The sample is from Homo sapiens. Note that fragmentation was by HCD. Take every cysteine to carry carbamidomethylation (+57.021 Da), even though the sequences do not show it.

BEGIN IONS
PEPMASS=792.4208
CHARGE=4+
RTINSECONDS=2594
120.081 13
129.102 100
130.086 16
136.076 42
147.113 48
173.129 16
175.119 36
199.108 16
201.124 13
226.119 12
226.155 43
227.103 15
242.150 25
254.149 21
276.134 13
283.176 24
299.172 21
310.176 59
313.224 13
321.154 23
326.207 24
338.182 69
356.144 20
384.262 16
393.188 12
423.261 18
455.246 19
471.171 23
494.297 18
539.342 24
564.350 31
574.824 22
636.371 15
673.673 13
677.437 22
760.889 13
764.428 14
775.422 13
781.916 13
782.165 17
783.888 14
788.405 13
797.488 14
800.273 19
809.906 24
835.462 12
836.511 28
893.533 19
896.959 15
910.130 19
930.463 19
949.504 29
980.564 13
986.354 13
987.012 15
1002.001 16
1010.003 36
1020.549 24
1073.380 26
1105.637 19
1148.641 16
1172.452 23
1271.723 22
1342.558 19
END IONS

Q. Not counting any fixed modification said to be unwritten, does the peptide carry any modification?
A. Yes, list carbamylation on the N-terminus.

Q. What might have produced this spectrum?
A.
  (carb)-LGPKPALKEGNPEEDLTADKANAQAAALYK: 0.98

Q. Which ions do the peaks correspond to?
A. a1+ (129.102), y1-NH3+ (130.086), Imm-Y (136.076), y1+ (147.113), internal-GPK (283.176), y2+ (310.176), internal-ALK (313.224), internal-PEE (356.144), y3+ (423.261), internal-PEED (471.171), y4+ (494.297), b11++ (574.824), y6+ (636.371), b19+++ (673.673), y7+ (764.428), b15++ (809.906), y8+ (835.462), y17++ (896.959), y26+++ (910.130), y9+ (949.504), b19++ (1010.003), y10+ (1020.549), b11+ (1148.641)

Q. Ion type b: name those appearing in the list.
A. b11, b15 and b19.

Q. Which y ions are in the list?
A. y1, y2, y3, y4, y6, y7, y8, y9, y10, y17 and y26.